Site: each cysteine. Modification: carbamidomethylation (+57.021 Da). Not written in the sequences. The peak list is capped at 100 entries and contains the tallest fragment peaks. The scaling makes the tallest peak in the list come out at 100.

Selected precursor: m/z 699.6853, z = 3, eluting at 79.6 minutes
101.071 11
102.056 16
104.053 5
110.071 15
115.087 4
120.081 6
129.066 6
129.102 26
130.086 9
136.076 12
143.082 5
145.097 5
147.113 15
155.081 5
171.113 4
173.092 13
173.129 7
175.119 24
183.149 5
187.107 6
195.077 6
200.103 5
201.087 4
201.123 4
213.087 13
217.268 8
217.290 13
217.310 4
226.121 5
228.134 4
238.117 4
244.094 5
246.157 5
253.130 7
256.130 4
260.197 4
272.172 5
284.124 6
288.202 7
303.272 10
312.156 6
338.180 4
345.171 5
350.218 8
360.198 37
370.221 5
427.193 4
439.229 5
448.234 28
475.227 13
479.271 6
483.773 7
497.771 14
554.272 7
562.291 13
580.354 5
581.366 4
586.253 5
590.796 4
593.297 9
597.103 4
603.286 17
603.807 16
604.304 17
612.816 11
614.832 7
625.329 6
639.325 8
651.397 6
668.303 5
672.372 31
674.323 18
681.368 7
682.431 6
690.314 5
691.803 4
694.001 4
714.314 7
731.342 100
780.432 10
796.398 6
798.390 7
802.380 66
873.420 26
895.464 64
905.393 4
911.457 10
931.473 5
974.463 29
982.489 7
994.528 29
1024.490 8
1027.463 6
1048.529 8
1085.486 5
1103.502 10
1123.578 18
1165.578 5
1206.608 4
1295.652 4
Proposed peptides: {"VGGRPIAEDVETAAGAQDGQR": 0.99}
Mods: none
Error: +4.5 ppm
Explained intensity: 65%
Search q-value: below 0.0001
Species: Homo sapiens
Measured neutral mass: 2096.034 Da
Peak assignments:
101.071 → imm. Q
102.056 → imm. E
115.087 → int. AA-CO
129.066 → int. AG
129.102 → a(2)
143.082 → int. AA
145.097 → int. TA-CO
155.081 → int. TA-H2O
173.092 → int. TA
175.119 → y(1)
200.103 → int. AQ
201.087 → int. AE
238.117 → y(4)^2
244.094 → int. QD
360.198 → y(3)
370.221 → b(4)
439.229 → b(9)-H2O^2
448.234 → b(9)^2
475.227 → y(4)
497.771 → b(10)^2
562.291 → b(11)^2
580.354 → b(6)
586.253 → y(5)-NH3
603.286 → y(5)
603.807 → b(12)-H2O^2
604.304 → b(12)-NH3^2
612.816 → b(12)^2
639.325 → b(13)-H2O^2
651.397 → b(7)
674.323 → y(6)
694.001 → precursor-NH3^3
714.314 → y(7)-NH3
731.342 → y(7)
780.432 → b(8)
802.380 → y(8)
873.420 → y(9)
895.464 → b(9)
974.463 → y(10)
994.528 → b(10)
1085.486 → y(11)-H2O
1103.502 → y(11)
1123.578 → b(11)
1206.608 → b(12)-H2O
1295.652 → b(13)

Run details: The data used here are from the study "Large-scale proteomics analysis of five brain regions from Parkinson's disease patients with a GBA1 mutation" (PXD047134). This one is from Homo sapiens. Experimental condition: material: brain tissue; clinical group: control. Protein cleavage by trypsin. Fragmentation by HCD; spectra measured on Q Exactive HF.